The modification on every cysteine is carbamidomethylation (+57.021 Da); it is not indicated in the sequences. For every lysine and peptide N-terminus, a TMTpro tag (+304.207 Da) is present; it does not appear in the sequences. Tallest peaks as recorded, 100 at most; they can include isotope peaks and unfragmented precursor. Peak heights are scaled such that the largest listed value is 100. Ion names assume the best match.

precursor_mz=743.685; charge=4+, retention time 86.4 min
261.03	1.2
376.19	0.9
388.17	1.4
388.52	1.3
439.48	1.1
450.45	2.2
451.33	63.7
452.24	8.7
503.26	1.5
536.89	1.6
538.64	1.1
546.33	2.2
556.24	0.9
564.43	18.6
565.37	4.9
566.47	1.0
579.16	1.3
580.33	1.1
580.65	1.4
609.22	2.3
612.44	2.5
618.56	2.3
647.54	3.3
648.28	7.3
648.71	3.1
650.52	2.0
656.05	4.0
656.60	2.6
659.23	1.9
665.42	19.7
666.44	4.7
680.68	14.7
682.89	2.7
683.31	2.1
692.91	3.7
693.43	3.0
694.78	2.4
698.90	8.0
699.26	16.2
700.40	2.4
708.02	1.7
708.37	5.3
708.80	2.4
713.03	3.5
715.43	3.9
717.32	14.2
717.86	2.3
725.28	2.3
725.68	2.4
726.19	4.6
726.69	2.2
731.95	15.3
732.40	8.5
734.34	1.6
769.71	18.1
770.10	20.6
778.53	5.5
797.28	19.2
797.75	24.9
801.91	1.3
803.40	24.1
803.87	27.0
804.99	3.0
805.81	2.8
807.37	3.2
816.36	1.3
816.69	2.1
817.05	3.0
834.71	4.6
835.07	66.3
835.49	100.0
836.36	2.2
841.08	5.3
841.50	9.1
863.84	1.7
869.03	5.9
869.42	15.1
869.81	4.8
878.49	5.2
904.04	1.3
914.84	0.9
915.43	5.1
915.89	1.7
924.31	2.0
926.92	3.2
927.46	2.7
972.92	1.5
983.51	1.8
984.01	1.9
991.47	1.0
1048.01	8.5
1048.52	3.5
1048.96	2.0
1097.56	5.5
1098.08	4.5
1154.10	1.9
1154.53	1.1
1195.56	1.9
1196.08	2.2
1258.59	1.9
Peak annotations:
y1	451.33
y1 iso1	452.24
y2	564.43
y2 iso1	565.37
y3-H2O	647.54
y3	665.42
y3 iso1	666.44
b4	715.43
y4	778.53
b5	878.49
b13^2 or y13^2	1048.01
b14^2	1097.56
Peptide call: VVPDYPSNKDELEVITLK - high, 99%
Mods: only the fixed ones
Organism: Streptomyces formicae
Precursor neutral mass: 2970.711 Da

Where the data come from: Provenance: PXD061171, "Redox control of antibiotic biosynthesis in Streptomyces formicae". This sample is of Streptomyces formicae origin. Conditions of this sample: material: whole-cell biomass; medium: SFM agar; time: 5 days growth. The digesting enzyme was trypsin. The instrument in this experiment was Orbitrap Eclipse; ions were fragmented by CID. Low-resolution MS/MS; allow 0.5 m/z on fragment masses.